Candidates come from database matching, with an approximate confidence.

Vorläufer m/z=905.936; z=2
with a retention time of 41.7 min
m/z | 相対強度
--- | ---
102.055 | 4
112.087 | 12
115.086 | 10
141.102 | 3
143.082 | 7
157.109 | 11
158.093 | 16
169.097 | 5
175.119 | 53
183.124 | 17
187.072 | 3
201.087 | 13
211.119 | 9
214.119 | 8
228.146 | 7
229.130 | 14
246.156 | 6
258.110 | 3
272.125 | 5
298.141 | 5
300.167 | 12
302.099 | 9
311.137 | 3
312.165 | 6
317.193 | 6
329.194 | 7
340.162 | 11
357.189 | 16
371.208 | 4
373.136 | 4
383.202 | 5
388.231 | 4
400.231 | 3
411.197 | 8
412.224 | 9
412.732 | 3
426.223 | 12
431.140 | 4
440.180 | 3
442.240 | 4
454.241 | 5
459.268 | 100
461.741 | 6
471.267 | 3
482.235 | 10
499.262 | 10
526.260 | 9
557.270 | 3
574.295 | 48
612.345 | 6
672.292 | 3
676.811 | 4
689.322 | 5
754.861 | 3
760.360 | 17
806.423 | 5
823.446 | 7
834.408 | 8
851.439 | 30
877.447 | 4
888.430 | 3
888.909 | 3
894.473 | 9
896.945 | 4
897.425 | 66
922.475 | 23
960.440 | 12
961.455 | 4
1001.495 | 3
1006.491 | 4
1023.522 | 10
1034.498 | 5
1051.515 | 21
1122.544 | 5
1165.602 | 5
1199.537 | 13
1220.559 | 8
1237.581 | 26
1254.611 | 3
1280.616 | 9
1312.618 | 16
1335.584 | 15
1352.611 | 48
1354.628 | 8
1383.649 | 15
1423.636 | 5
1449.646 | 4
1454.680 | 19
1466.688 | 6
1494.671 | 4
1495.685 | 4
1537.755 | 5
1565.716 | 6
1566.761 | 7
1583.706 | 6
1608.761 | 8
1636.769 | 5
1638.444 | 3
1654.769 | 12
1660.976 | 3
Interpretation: RAEAAID[-18.0106]AAAEADDAAAAR
Certainty: 0.85
Not ruled out: something unlisted 0.15
PTMs: dehydration on D7
Calculated monoisotopic mass: 1809.8606 Da
Backbone bonds with an ion: 16 of 18
Measured neutral mass: 1809.857 Da
Order taken from the database: D7-A9
Peak assignments: y1 (175.119) | y2 (246.156) | y3 (317.193) | y4 (388.231) | y5 (459.268) | y6 (574.295) | y7 (689.322) | y8 (760.360) | y10 (960.440) | y13 (1199.537) | y14 (1312.618) | y15 (1383.649) | y16 (1454.680) | y18 (1654.769) | b2 (228.146) | b3 (357.189) | b5 (499.262) | b6 (612.345) | b9 (851.439) | b9 2+ (426.223) | b10 (922.475) | b10 2+ (461.741) | b11 (1051.515) | b11 2+ (526.260) | b12 (1122.544) | b13 (1237.581) | b14 (1352.611) | b14 2+ (676.811) | b15 (1423.636) | b16 (1494.671) | b17 (1565.716) | b18 (1636.769) | y1-H2O (157.109) | y1-NH3 (158.093) | y2-NH3 (229.130) | y3-NH3 (300.167) | y4-NH3 (371.208) | y5-NH3 (442.240) | y6-NH3 (557.270) | y7-NH3 (672.292) | b2-NH3 (211.119) | b3-NH3 (340.162) | b4-NH3 (411.197) | b5-NH3 (482.235) | b9-NH3 (834.408) | b11-NH3 (1034.498) | b13-NH3 (1220.559) | b14-NH3 (1335.584) | a3 (329.194) | a5 (471.267) | a9 (823.446) | a11 (1023.522) | a16 (1466.688) | a18 (1608.761) | precursor-NH3 2+ (897.425) | internal AA-CO (115.086) | internal AA (143.082) | internal AD (187.072) | internal AE (201.087) | internal AAA (214.119) | internal DAA (258.110) | internal AEA (272.125) | internal ADD (302.099) | internal D[-18.0106]AAA (311.137) | internal ADDA (373.136) | internal EADD (431.140) | immonium E (102.055) | immonium R-NH3 (112.087) | b16 M+1 (1495.685)

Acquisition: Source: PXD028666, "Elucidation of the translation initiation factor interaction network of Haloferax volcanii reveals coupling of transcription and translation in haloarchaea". The origin of the sample is Haloferax volcanii. The study maps the protein-protein interaction network of archaeal translation initiation factors and RNA polymerase subunits in Haloferax volcanii. N-terminally His6-tagged baits were overproduced in deletion or wild-type strains, affinity isolated under high salt, and co-isolated proteins identified by LC-MS/MS, with DHFR-overproducing and empty-vector strains as negative controls, in three biological replicates. Sample details: material: cytoplasmic extract, nickel affinity eluate; extract: His6-tag co-affinity isolation, tryptic digest. Digestion protease: trypsin. The instrument in this experiment was LTQ Orbitrap Velos; ions were fragmented by HCD.